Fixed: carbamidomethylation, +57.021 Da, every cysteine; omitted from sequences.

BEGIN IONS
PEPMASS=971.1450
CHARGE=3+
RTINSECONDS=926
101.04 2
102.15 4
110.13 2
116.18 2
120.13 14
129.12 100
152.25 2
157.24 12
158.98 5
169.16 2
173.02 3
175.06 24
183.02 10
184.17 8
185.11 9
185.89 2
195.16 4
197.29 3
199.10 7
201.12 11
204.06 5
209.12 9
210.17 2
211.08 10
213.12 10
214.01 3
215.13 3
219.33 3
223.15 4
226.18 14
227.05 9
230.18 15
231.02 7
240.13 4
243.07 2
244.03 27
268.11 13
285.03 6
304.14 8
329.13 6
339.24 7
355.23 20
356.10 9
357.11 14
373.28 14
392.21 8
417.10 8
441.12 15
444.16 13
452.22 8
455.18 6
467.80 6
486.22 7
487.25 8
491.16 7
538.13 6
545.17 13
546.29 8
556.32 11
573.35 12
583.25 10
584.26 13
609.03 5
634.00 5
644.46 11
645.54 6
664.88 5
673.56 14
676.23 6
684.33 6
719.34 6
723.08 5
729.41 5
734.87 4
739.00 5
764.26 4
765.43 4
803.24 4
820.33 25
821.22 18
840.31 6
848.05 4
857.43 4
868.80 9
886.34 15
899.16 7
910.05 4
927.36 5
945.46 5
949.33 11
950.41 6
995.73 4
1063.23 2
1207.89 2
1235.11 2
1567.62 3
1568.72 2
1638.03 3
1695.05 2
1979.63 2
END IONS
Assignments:
imm. F: 120.13
y(1): 175.06
y(3)++: 209.12
b(2)-H2O: 226.18
b(2): 244.03
y(2): 304.14
b(3)-H2O: 355.23
b(3): 373.28
y(3): 417.10
b(4): 444.16
b(13)+++: 487.25
y(4): 545.17
b(5)-NH3: 556.32
b(5): 573.35
b(6): 644.46
b(6) 13C: 645.54
b(12)++: 673.56
y(6): 820.33
y(13)++: 848.05
b(8): 886.34
y(7): 949.33
y(7) 13C: 950.41
First choice: DKEAEALETETKLFEDLEFQQLER
Match confidence: confident, 99%
Alternatives: n/a
Chemical formula: C127H199N31O47
Explained intensity: 34%
Bonds covered: 15 of 23
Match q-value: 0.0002
Residues the ladder does not order: D1-K2, L7-E8, T9-T11, F14-L17, F19-Q20

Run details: Digest: trypsin. Run on Orbitrap Fusion Lumos. Fragment masses are of low resolution, good to about 0.5 m/z.